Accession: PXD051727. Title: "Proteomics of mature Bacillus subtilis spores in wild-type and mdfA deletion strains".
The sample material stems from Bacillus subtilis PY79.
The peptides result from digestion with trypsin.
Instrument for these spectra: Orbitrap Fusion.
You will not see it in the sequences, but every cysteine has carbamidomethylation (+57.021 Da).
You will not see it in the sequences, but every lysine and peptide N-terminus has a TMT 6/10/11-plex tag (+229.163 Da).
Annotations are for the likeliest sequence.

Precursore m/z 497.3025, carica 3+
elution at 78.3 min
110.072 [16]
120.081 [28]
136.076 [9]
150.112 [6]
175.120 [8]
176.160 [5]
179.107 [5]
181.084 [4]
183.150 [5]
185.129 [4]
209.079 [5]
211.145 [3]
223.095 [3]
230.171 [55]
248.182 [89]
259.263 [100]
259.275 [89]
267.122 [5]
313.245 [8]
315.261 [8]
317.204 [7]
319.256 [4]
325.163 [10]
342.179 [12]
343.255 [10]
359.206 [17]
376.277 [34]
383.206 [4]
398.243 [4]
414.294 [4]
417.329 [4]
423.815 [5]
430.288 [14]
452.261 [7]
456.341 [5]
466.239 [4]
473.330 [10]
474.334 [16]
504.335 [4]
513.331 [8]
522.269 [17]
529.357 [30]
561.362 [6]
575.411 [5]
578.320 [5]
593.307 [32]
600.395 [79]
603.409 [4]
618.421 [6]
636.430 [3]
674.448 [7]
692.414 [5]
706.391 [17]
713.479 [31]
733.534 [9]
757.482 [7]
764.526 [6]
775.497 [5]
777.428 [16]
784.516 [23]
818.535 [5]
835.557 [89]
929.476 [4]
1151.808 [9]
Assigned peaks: 175.12 = y1 | 359.21 = y3 | 522.27 = y4 | 593.31 = y5 | 706.39 = y6 | 777.43 = y7 | 317.20 = b1 | 430.29 = b2 | 529.36 = b3 | 600.40 = b4 | 713.48 = b5 | 784.52 = b6 | 342.18 = y3-NH3 | 136.08 = Y immonium | 230.17 = cleaved tag
Interpretation: SIVAIALAYPSR
How sure: very high, 99%
PTMs: only the fixed ones
Precursor mass error: -0.7 ppm
Share of listed intensity explained: 35%
Source protein: Epoxyqueuosine reductase (queG, P97030)
Location: 69-80
Species: Bacillus subtilis
Order not fixed by the main ion series: P10-S11